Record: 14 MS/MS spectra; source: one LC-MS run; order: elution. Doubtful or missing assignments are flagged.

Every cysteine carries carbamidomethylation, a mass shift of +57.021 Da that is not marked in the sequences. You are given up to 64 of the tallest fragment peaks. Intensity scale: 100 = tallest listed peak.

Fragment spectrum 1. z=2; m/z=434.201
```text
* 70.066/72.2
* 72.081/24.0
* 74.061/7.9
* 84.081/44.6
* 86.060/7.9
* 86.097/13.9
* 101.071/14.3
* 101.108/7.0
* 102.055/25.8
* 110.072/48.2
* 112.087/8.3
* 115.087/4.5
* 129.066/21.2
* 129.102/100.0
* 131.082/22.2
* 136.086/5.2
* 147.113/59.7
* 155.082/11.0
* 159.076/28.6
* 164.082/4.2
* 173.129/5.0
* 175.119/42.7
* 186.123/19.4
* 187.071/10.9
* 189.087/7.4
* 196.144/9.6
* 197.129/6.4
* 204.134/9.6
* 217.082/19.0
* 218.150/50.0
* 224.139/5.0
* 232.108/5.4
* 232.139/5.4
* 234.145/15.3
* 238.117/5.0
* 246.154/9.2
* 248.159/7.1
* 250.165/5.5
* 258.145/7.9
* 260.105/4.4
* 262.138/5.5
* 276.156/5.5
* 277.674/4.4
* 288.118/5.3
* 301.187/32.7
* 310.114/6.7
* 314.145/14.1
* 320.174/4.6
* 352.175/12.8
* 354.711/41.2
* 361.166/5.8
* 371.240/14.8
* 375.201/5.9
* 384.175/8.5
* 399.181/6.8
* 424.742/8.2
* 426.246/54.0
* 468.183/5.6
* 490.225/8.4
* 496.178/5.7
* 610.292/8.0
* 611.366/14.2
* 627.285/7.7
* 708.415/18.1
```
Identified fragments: {"y1-H2O": 129.102, "immonium P": 70.066, "y1": 147.113, "immonium H": 110.072, "immonium K-NH3": 84.081, "y3": 301.187, "immonium E": 102.055, "b2": 129.066, "y2-H2O": 186.123, "a2": 101.071, "y2": 204.134, "y6": 610.292, "immonium K": 101.108, "DGH internal": 310.114, "y7-H2O++": 361.166}
Sequence: AGEDGHPGK
Probability correct: 98%
Protein's organism: Canis lupus

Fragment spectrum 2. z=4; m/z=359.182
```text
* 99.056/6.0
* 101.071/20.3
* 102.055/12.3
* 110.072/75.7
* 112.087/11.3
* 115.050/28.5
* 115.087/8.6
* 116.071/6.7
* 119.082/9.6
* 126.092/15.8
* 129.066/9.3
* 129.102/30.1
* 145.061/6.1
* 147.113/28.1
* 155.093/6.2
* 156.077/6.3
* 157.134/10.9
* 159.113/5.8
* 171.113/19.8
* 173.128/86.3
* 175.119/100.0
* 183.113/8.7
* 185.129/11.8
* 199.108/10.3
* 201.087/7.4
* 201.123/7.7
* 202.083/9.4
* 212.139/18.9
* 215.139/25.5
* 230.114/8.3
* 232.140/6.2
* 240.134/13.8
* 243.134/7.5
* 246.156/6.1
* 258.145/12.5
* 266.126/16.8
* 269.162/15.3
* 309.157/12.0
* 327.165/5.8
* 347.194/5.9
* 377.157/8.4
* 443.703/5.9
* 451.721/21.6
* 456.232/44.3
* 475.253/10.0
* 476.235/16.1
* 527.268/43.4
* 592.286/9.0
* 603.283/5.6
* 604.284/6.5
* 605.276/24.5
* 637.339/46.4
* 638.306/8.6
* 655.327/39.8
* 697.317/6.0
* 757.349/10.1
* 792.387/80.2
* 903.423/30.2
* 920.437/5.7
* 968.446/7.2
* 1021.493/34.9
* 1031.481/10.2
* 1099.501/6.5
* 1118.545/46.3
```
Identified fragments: {"y1": 175.119, "SL-CO internal": 173.128, "y7": 792.387, "immonium H": 110.072, "y10": 1118.545, "y4": 456.232, "y5": 527.268, "y6": 655.327, "y9": 1021.493, "y8-NH3": 903.423, "b2": 115.050, "y8-H2O++": 451.721, "immonium Q": 101.071, "PT-CO internal": 171.113, "QH internal": 266.126, "GSL-H2O internal": 240.134, "GSL internal": 258.145, "PTQ-H2O internal": 309.157, "immonium R-NH3": 112.087, "PT internal": 199.108, "b3": 202.083, "PTQHQ internal": 592.286, "SL-H2O internal": 183.113, "y6-NH3": 638.306, "TQ internal": 230.114, "SL internal": 201.123, "GS internal": 145.061, "PTQ internal": 327.165, "y8": 920.437}
Sequence: GGSLPTQHQAHGSR at M+1
Probability correct: 99%

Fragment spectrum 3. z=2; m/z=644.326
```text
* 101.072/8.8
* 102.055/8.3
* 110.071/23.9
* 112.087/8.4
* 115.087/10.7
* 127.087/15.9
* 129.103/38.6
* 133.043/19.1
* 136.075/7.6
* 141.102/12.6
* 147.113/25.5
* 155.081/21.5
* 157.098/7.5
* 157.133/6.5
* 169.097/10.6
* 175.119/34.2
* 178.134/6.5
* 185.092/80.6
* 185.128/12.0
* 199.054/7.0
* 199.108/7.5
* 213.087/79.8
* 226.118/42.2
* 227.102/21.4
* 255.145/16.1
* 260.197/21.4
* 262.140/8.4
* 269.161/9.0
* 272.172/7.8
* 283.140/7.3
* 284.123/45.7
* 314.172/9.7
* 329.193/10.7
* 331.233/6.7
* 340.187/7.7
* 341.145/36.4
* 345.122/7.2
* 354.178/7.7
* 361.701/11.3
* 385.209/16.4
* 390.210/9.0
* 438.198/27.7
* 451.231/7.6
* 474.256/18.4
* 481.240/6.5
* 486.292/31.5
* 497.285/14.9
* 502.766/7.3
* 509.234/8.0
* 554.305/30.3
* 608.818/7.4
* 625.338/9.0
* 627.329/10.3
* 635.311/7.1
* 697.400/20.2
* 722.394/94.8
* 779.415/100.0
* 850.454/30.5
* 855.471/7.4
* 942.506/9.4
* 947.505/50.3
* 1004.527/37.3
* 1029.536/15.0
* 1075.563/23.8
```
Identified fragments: {"y9": 779.415, "y8": 722.394, "a2": 185.092, "b2": 213.087, "y11": 947.505, "b3": 284.123, "AGP internal": 226.118, "y12": 1004.527, "b4": 341.145, "y1": 175.119, "y10": 850.454, "y6": 554.305, "b5": 438.198, "y13": 1075.563, "GP internal": 155.081, "y11++": 474.256, "y2-NH3": 255.145, "GP-CO internal": 127.087, "y5": 497.285, "PA-CO internal": 141.102, "y8++": 361.701, "y3": 329.193, "PA internal": 169.097, "y9++": 390.210, "y7": 625.338, "immonium R-NH3": 112.087, "immonium E": 102.055, "b6": 509.234, "y2": 272.172, "PAGPAG internal": 451.231, "y12++": 502.766, "GPAG internal": 283.140, "a6": 481.240}
Sequence: [+26.0157]-GEAGPAGPAGPAGPR
Probability correct: 90%
Protein's organism: Canis lupus

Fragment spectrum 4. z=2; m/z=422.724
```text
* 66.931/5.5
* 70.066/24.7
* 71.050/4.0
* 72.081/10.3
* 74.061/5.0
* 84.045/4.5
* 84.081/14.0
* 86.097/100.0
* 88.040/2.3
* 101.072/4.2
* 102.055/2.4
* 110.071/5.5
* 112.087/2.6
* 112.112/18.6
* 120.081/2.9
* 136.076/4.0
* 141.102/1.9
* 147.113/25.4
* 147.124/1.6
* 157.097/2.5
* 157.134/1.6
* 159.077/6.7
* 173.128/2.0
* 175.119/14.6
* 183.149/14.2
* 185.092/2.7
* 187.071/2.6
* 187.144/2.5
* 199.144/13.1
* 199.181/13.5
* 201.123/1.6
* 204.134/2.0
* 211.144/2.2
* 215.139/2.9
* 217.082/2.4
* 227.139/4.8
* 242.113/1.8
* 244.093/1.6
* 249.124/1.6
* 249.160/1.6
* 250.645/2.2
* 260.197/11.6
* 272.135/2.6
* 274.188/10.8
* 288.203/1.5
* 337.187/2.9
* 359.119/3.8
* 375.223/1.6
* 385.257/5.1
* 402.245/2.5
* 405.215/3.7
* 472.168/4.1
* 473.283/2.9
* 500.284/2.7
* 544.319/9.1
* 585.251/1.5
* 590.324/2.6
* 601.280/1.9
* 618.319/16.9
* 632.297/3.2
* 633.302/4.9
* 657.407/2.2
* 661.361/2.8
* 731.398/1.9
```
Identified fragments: {"immonium L/I": 86.097, "y1": 147.113, "a1": 112.112, "immonium K-NH3": 84.081, "a2": 199.144, "y2": 260.197, "b2": 227.139, "immonium Q-NH3": 84.045, "immonium Q": 101.072, "QDD internal": 359.119, "b3-H2O": 337.187, "immonium D": 88.040, "y5-NH3": 601.280, "QD internal": 244.093, "y3": 375.223, "b5": 585.251}
Sequence: [+26.0157]-LSQDDIK
Probability correct: 30%

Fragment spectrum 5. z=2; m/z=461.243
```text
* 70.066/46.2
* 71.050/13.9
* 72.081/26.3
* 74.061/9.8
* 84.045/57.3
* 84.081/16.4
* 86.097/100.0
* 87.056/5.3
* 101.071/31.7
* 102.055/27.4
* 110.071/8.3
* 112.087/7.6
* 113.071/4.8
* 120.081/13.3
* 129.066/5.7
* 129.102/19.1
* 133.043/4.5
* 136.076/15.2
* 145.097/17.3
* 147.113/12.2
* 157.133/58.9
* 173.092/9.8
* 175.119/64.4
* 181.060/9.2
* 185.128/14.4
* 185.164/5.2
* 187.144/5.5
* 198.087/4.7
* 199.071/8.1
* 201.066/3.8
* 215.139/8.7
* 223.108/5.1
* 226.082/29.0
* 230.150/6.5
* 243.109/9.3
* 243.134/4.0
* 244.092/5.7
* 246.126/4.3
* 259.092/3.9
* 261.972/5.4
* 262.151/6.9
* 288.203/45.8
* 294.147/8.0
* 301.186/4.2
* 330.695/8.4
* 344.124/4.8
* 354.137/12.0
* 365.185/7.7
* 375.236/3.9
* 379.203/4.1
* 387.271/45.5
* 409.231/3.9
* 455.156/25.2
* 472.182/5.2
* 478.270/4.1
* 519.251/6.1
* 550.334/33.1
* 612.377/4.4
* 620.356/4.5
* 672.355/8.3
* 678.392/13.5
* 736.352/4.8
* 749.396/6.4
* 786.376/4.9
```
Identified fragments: {"immonium L/I": 86.097, "a2": 157.133, "immonium E-H2O": 84.045, "immonium E": 102.055, "y1-H2O": 129.102, "immonium K-NH3": 84.081, "b2": 185.128, "y1": 147.113, "y6-CH4SO": 672.355, "y2": 294.147, "y3": 365.185, "y2-CH4SO": 230.150, "y6": 736.352, "y3-CH4SO": 301.186, "y4": 478.270}
Sequence: ALEELAM[+15.9949]K at M+1
Probability correct: 75%
Close rivals: ENQYVLR (15%)
More than one sequence is compatible with the scan.

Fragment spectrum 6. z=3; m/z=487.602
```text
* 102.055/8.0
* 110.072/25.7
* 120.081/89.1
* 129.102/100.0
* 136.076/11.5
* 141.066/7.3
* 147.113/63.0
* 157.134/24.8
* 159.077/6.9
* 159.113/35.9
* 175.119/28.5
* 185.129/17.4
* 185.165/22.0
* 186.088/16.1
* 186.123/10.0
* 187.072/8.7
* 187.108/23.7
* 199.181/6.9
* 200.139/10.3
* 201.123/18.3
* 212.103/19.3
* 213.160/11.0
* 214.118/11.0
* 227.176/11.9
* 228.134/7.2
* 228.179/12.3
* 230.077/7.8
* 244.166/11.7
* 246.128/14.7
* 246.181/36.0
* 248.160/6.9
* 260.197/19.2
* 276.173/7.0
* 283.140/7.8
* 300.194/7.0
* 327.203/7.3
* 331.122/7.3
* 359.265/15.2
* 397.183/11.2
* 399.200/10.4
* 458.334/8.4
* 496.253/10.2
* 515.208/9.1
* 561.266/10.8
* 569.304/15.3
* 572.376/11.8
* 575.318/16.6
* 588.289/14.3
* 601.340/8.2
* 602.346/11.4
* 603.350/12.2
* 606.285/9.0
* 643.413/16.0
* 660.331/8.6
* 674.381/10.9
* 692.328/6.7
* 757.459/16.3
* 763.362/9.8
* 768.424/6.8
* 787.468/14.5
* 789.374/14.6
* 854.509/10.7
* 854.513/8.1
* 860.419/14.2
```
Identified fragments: {"y1-H2O": 129.102, "immonium F": 120.081, "y1": 147.113, "y2": 246.181, "y7": 757.459, "y6": 643.413, "y3": 359.265, "y5": 572.376, "PNAN internal": 397.183, "y8": 854.509, "NANV internal": 399.200, "PNANV internal": 496.253, "b5": 606.285, "y4": 458.334, "PNA internal": 283.140, "NVI internal": 327.203, "DNT internal": 331.122, "b2": 276.173}
Sequence: FKDNTPNANVIVK at M+1
Probability correct: 99%

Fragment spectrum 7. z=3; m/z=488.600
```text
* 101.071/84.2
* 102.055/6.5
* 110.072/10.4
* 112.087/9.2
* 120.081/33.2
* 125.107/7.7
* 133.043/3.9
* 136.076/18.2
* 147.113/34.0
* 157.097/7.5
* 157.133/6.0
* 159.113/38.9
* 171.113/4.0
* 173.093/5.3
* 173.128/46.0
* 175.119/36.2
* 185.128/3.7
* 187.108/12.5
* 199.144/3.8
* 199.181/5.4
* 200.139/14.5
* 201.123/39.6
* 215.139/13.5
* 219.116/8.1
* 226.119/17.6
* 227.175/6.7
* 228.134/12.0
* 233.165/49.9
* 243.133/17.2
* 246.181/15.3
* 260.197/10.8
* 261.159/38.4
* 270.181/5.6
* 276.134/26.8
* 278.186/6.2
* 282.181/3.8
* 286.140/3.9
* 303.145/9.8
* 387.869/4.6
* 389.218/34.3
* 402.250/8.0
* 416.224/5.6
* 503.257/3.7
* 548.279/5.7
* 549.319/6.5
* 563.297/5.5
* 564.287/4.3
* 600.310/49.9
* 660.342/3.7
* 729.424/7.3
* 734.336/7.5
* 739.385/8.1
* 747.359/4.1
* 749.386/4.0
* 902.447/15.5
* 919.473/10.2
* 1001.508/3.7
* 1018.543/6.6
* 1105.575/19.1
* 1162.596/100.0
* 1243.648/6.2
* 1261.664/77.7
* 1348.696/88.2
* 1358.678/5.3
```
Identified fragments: {"y11": 1162.596, "y13": 1348.696, "y12": 1261.664, "y6": 600.310, "a2": 173.128, "b2": 201.123, "SV-CO internal": 159.113, "y1": 175.119, "y10": 1105.575, "immonium Y": 136.076, "y8-NH3": 902.447, "SV internal": 187.108, "y8": 919.473, "immonium R-NH3": 112.087, "y7-NH3": 739.385, "VG internal": 157.097, "y9": 1018.543, "y12-H2O": 1243.648, "y4": 416.224, "b3-H2O": 282.181, "y9-NH3": 1001.508, "y5": 503.257}
Sequence: LSVGSVYRPSPSGR at M+2
Probability correct: 99%

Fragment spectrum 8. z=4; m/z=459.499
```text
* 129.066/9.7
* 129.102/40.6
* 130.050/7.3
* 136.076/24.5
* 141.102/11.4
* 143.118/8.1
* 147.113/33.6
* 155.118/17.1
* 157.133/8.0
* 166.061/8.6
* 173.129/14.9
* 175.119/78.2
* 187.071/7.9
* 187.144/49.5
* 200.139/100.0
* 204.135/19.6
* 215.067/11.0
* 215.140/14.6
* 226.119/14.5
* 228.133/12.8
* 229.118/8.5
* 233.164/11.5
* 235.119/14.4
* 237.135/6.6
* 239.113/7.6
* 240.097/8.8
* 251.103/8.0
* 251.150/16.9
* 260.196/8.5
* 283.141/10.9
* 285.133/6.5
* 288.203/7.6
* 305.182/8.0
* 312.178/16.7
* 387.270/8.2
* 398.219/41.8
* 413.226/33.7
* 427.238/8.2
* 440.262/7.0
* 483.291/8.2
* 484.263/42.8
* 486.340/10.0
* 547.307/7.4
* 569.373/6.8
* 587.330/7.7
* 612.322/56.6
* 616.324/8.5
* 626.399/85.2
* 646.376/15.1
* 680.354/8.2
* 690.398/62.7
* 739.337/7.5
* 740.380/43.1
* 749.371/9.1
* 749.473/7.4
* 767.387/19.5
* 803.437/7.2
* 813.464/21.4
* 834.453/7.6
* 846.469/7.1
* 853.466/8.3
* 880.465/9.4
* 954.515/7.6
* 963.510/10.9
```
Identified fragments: {"y1": 175.119, "y5": 612.322, "y6": 740.380, "y4": 484.263, "b3": 398.219, "y3": 413.226, "b7": 767.387, "y2": 312.178, "a2": 233.164, "b9-H2O": 963.510, "PQG internal": 283.141, "b8": 880.465, "b7-H2O": 749.371, "y7": 853.466, "y7++": 427.238, "b6": 680.354, "y8": 954.515}
Sequence: FLHPQGSLTIQQATHR at M+1
Probability correct: 99%
Protein's organism: Canis lupus

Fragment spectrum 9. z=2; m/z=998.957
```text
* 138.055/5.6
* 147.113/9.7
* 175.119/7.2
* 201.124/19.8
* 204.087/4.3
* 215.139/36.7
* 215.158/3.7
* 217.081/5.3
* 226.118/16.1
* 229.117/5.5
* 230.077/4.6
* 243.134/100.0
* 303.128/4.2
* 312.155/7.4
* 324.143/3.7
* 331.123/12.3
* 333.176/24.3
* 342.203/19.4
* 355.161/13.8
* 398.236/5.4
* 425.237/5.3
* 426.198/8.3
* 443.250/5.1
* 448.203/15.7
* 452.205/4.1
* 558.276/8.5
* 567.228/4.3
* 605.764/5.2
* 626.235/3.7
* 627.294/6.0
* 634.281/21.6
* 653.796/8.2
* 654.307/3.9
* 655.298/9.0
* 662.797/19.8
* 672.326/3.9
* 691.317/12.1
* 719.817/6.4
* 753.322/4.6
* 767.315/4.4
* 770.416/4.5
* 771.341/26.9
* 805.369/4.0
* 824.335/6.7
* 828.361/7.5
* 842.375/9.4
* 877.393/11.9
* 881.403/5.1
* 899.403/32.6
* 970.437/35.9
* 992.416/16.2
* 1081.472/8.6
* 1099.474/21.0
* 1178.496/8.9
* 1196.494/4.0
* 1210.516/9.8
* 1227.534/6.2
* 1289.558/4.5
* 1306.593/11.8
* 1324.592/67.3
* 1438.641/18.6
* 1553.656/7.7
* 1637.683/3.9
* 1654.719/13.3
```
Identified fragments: {"b2": 243.134, "y12": 1324.592, "a2": 215.139, "y9": 970.437, "y8": 899.403, "y6": 771.341, "y3": 333.176, "y5": 634.281, "y10": 1099.474, "y12++": 662.797, "VT internal": 201.124, "b3": 342.203, "y13": 1438.641, "PQ internal": 226.118, "y4": 448.203, "PQE internal": 355.161, "y15": 1654.719, "TDN internal": 331.123, "y16++": 877.393, "y12-H2O": 1306.593, "y11-NH3": 1210.516, "y1": 147.113, "y7": 842.375, "b6-NH3": 655.298, "y10-H2O": 1081.472, "b5": 558.276, "PQEA internal": 426.198, "y12-H2O++": 653.796, "y14": 1553.656, "y13++": 719.817, "y11": 1227.534, "EV internal": 229.117, "b4-H2O": 425.237, "TD internal": 217.081, "y11-NH3++": 605.764, "b4": 443.250, "DN internal": 230.077, "y6-H2O": 753.322, "GAHW internal": 452.205, "y15-NH3": 1637.683, "b6-H2O": 654.307, "b6": 672.326, "HW internal": 324.143}
Sequence: LEVTDNPQEAGAHWDGEK at M+1
Probability correct: 99%
Protein's organism: Canis lupus

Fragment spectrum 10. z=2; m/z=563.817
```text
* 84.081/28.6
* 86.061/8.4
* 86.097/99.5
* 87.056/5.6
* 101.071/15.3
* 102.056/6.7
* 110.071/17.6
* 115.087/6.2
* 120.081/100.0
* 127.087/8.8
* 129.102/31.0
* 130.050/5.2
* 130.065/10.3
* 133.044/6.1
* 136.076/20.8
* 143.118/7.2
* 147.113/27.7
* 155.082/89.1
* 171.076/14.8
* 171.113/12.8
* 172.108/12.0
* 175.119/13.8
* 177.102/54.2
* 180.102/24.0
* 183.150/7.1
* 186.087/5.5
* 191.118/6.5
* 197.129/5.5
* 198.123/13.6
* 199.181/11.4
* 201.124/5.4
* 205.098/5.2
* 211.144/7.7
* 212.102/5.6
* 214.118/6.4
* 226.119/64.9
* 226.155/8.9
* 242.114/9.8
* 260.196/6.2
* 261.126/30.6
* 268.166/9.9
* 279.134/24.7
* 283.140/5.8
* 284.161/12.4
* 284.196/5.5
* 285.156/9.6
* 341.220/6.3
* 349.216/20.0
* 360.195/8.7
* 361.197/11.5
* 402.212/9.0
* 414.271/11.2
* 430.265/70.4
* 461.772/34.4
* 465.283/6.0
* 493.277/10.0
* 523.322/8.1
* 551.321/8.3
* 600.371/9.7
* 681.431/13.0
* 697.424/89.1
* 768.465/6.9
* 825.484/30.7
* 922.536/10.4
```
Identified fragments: {"immonium F": 120.081, "immonium L/I": 86.097, "PG internal": 155.082, "y7": 697.424, "y4": 430.265, "PGA internal": 226.119, "a2": 177.102, "y10++": 461.772, "y1-H2O": 129.102, "y9": 825.484, "immonium K-NH3": 84.081, "y1": 147.113, "y7++": 349.216, "P[+15.9949]G internal": 171.076, "GL internal": 171.113, "GLP[+15.9949] internal": 284.161, "y10": 922.536, "PGAPGL internal": 493.277, "PGL internal": 268.166, "y6": 600.371, "PG-CO internal": 127.087, "PGLP[+15.9949]GL internal": 551.321, "GL-CO internal": 143.118, "y8": 768.465, "y2": 260.196, "GAPG internal": 283.140, "b2": 205.098}
Sequence: GFPGAPGLP[+15.9949]GLK
Probability correct: 70%

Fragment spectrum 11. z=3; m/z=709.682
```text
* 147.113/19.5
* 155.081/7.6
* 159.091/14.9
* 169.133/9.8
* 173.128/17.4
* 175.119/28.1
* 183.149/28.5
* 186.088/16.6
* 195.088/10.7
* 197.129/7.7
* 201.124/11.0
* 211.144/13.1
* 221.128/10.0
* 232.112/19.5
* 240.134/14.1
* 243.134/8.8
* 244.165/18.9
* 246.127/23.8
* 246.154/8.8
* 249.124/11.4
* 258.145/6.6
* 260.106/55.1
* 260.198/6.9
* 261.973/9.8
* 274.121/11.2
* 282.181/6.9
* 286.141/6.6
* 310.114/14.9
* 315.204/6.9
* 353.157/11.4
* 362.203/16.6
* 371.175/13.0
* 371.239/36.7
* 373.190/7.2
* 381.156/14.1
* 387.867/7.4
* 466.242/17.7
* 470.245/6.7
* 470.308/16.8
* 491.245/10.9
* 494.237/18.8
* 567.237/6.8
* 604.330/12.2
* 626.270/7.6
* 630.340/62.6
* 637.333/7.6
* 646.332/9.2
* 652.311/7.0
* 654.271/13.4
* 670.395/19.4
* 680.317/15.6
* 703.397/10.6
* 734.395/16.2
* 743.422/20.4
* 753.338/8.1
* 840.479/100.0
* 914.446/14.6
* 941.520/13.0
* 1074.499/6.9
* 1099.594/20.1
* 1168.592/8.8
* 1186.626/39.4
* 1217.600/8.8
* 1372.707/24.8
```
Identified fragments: {"y7": 840.479, "y5": 630.340, "b2": 260.106, "y11": 1186.626, "y3": 371.239, "PI-CO internal": 183.149, "y1": 175.119, "y12": 1372.707, "CL-CO internal": 246.127, "y6": 743.422, "y10": 1099.594, "a2": 232.112, "y4": 470.308, "DGH internal": 310.114, "immonium W": 159.091, "PI internal": 211.144, "y8": 941.520, "PIC internal": 371.175, "CL internal": 274.121, "GH internal": 195.088, "VP-CO internal": 169.133, "b7": 753.338, "VP internal": 197.129, "b3": 373.190, "PICV internal": 470.245}
Sequence: VCLADGHWSGTTPICVPVR at M+2
Probability correct: 99%

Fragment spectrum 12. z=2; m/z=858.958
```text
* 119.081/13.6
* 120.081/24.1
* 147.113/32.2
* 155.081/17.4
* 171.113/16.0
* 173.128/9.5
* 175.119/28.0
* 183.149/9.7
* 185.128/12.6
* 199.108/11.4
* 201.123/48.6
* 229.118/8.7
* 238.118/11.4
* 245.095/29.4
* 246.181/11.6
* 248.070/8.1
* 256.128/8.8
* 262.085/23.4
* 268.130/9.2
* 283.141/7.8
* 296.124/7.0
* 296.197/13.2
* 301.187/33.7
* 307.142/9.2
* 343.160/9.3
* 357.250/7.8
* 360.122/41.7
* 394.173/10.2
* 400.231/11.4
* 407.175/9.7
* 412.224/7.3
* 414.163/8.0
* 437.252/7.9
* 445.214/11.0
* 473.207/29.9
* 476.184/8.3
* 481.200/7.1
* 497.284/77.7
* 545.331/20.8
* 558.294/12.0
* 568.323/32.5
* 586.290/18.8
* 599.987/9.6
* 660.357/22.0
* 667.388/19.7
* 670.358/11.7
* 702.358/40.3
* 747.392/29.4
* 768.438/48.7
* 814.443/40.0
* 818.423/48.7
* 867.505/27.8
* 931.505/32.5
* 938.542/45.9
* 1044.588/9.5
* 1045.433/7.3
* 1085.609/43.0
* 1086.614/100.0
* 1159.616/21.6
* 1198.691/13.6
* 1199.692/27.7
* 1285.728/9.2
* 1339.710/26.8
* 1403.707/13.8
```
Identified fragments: {"y8": 818.423, "b2": 201.123, "PM[+15.9949]D internal": 360.122, "y13++": 702.358, "y9": 931.505, "y1": 147.113, "IPM[+15.9949]D internal": 473.207, "y7": 747.392, "y13-CH4SO": 1339.710, "y6": 660.357, "y11": 1159.616, "y5": 545.331, "PM[+15.9949]DLI internal": 586.290, "y13": 1403.707, "b3-H2O": 296.197, "b5": 558.294, "y13-CH4SO++": 670.358, "y2": 246.181, "y10": 1044.588, "a2": 173.128}
Sequence: VTIPM[+15.9949]DLIASN[+0.9840]GELVK
Probability correct: 90%
Close rivals: VTIP[+15.9949]MDLIASN[+0.9840]GELVK (10%)
Too few site-determining ions to place the modification firmly.
Protein's organism: Canis lupus

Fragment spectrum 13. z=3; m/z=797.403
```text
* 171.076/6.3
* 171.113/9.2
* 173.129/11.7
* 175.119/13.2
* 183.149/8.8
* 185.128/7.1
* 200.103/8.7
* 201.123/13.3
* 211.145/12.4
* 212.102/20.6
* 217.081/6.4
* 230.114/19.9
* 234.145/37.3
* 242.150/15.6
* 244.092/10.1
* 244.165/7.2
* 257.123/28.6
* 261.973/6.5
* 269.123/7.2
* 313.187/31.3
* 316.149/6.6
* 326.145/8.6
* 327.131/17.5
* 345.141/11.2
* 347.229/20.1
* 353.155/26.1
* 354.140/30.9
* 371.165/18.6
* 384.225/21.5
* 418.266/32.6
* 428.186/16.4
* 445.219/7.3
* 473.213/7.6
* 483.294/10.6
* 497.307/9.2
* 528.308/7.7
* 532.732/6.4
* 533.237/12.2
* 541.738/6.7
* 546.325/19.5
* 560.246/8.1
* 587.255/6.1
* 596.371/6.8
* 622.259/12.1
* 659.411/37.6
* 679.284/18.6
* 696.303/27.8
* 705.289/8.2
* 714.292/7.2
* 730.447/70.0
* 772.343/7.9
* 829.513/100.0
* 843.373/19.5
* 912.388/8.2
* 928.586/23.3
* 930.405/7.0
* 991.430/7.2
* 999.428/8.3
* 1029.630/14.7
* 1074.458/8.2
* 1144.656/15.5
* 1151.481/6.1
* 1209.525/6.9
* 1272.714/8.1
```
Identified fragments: no ion series assigned
Sequence: not identified

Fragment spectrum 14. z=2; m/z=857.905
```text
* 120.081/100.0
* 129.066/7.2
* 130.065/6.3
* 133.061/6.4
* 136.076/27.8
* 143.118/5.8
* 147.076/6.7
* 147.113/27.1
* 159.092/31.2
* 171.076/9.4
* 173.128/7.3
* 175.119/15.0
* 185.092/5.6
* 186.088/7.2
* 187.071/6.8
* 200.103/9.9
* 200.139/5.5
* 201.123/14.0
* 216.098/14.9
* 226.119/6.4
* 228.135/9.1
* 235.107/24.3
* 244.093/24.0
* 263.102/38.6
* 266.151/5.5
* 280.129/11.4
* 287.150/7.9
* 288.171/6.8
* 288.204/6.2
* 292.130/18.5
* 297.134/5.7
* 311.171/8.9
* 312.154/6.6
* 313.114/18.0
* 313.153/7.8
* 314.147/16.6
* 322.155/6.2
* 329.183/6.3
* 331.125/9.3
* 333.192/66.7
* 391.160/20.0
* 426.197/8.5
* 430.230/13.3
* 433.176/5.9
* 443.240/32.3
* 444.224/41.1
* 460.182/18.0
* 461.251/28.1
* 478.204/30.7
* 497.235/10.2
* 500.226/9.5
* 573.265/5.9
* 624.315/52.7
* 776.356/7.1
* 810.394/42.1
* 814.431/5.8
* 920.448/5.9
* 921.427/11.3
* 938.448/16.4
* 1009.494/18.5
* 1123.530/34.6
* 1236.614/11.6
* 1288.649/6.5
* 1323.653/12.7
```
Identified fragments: {"immonium F": 120.081, "y2": 333.192, "y4": 624.315, "y5": 810.394, "y3-NH3": 444.224, "b2": 263.102, "y8": 1123.530, "y3-H2O": 443.240, "immonium W": 159.092, "y3": 461.251, "immonium Y": 136.076, "y1": 147.113, "a2": 235.107, "DQ internal": 244.093, "b3": 391.160, "YQ internal": 292.130, "y7": 1009.494, "b4-H2O": 460.182, "DQS-H2O internal": 313.114, "NAQ internal": 314.147, "y6": 938.448, "QS internal": 216.098, "SL internal": 201.123, "y10": 1323.653, "y9": 1236.614, "y6-NH3": 921.427, "AQ internal": 200.103, "NAQW internal": 500.226, "DQS internal": 331.125, "LN internal": 228.135, "QSL-H2O internal": 311.171, "SL-CO internal": 173.128, "NA internal": 186.088, "b7": 776.356, "QSL internal": 329.183, "b5-H2O": 573.265, "LN-CO internal": 200.139}
Sequence: FDQSLNAQWYQWK at M+1
Probability correct: 99%
Protein's organism: Canis lupus

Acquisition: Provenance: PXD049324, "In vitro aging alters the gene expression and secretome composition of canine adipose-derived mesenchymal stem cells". This sample is of Canis lupus familiaris origin. The sample: strain: adipose-derived mesenchymal stem cells; material: secretome (conditioned culture medium); health: healthy donor; medium: serum-free DMEM low glucose, 48 h; extract: TCA/deoxycholate protein precipitation, trypsin digest. The protease here was trypsin. Spectra from Q Exactive Plus.